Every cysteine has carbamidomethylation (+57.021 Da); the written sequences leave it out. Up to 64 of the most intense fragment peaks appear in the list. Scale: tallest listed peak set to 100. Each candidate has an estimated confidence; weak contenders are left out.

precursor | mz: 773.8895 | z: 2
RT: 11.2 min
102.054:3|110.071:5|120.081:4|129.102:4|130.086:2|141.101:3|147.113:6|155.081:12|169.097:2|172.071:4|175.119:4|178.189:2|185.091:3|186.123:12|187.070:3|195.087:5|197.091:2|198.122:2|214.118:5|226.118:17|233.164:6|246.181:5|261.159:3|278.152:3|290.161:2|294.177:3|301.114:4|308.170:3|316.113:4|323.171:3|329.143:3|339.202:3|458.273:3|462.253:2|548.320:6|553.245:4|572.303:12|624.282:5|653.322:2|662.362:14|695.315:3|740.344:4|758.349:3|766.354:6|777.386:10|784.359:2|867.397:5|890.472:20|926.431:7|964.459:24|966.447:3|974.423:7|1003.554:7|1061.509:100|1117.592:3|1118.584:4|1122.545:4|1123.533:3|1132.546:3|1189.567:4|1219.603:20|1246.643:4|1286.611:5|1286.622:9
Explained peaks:
147.11  y1
278.15  y2
553.25  y5
624.28  y6
695.32  y7
766.35  y8
867.40  y9
964.46  y10
1061.51  y11
1132.55  y12
1189.57  y13
1286.62  y14
261.16  b2
129.10  y1-18
130.09  y1-17
662.36  b7-18
233.16  a2
141.10  internal-AP-28
155.08  internal-PG
169.10  internal-AP
214.12  internal-AAA
226.12  internal-PGA
323.17  internal-PGAP
120.08  Imm-F
Peptide: LFPGAPPTAAAGSMMK
P(correct): 99%
PTMs: none
Calculated monoisotopic mass: 1545.7684 Da
Explained intensity: 55%
Bonds covered: 12 of 15
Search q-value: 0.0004
Measured neutral mass: 1545.764 Da

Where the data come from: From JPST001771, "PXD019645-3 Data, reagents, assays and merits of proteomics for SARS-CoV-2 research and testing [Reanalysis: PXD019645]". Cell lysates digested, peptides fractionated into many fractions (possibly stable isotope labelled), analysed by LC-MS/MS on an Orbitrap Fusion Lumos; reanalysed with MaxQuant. Sample details: material: cells. Proteins were digested with trypsin. Tandem mass spectra were obtained on Orbitrap Fusion Lumos.